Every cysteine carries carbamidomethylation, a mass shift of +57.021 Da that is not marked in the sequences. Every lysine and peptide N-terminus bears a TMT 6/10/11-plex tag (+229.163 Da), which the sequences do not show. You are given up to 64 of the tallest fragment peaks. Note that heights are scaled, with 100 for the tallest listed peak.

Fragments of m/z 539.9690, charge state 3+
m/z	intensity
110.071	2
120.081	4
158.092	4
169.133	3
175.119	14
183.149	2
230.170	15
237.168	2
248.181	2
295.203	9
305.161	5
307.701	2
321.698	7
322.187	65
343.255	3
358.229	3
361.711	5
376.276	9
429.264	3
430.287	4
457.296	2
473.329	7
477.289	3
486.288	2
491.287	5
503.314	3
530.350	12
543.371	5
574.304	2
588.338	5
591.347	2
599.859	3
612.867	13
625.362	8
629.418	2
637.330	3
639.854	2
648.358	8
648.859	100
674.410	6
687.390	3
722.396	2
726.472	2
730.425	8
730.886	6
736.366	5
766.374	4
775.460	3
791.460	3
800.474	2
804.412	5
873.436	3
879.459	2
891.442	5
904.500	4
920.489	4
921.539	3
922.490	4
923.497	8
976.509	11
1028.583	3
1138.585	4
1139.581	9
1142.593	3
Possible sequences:
#1 GAAGRPLELSDFR (99%)
PTMs: only the fixed ones
Calculated mass: 1616.8837 Da
Error: +0.9 ppm
Explained intensity: 58%
Bonds covered: 10 of 12
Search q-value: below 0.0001
Protein match: Thymopoietin (TMPO, A0ABI7Z763)
Order taken from the database: G1-A2, L9-S10
Fragment matches:
y1: 175.12
y2: 322.19
y5: 637.33
y6: 766.37
y7: 879.46
y8: 976.51
b2: 358.23
b3: 429.26
b4: 486.29
b5(2+): 321.70
b8(2+): 491.29
b10(2+): 591.35
b11(2+): 648.86
b12(2+): 722.40
y1-NH3: 158.09
y2-NH3: 305.16
b5-NH3: 625.36
b6-NH3(2+): 361.71
b11-H2O(2+): 639.85
imm. F: 120.08
tag ion: 230.17

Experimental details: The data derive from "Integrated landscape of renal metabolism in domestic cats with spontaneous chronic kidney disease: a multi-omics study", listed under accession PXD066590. Sample from Felis catus. Conditions of this sample: material: kidney medulla. The protein sample was treated with trypsin for digestion. These spectra were measured on Orbitrap Fusion Lumos.